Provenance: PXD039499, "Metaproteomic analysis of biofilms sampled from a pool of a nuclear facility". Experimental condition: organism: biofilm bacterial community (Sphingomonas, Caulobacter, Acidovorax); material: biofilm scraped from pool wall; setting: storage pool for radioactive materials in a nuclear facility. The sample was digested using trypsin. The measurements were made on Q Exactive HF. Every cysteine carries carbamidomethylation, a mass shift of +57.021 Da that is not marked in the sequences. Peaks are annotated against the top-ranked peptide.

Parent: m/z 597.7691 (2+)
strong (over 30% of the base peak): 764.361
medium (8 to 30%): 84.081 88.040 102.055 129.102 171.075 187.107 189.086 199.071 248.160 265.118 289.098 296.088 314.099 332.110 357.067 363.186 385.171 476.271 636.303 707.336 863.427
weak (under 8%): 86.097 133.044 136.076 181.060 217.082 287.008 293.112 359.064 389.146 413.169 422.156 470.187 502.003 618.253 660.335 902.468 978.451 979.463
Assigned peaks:
mz,ion
248.160,y2
363.186,y3
476.271,y4
636.303,y5
707.336,y6
764.361,y7
863.427,y8
978.451,y9
217.082,b2
332.110,b3
129.102,y1-H2O
199.071,b2-H2O
314.099,b3-H2O
413.169,b4-H2O
470.187,b5-H2O
102.055,a1
189.086,a2
289.098,internal GAC
389.146,internal CLD
84.081,K-NH3 immonium
86.097,L/I immonium
88.040,D immonium
133.044,C(cam) immonium
Leading candidate: ESDVGACLDTK, probability 99%
Molecular formula: C47H79N13O21S
Calculated monoisotopic mass: 1193.5234 Da
Error: +0.2 ppm
Explained intensity: 73%
Bonds covered: 8 of 10
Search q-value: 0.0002
Order taken from the database: E1-S2, T10-K11